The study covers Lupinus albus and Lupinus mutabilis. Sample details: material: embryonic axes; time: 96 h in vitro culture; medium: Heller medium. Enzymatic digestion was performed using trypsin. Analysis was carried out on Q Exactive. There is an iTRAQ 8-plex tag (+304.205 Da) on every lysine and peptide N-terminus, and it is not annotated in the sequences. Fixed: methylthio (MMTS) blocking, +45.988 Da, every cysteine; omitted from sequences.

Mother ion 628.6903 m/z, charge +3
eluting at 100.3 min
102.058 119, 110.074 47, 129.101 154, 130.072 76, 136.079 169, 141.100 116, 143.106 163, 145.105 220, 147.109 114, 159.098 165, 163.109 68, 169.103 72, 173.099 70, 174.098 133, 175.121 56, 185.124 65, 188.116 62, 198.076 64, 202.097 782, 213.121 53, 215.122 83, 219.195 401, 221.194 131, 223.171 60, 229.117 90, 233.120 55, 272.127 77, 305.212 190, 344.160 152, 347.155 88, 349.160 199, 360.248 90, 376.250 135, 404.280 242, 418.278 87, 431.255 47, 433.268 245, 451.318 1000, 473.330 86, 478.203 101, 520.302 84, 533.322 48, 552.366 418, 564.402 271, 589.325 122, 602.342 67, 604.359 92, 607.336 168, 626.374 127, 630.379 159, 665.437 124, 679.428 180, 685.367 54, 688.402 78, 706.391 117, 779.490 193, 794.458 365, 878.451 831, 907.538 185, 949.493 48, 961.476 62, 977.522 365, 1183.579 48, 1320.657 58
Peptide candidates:
* QSSVGDVLDDLK, probability 0.99
PTMs: only the fixed ones | Chemical formula: C67[13C]14H138N20[15N]2O28 | Backbone bonds with an ion: 9 of 11 | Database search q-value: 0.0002 | Order not shown by the fragments: V4-D6
Peak identities:
305.212	tag ion
433.268	b1
451.318	y1
520.302	b2
564.402	y2
589.325	b3-H2O
607.336	b3
679.428	y3
794.458	y4
878.451	b6
907.538	y5
977.522	b7
1320.657	b10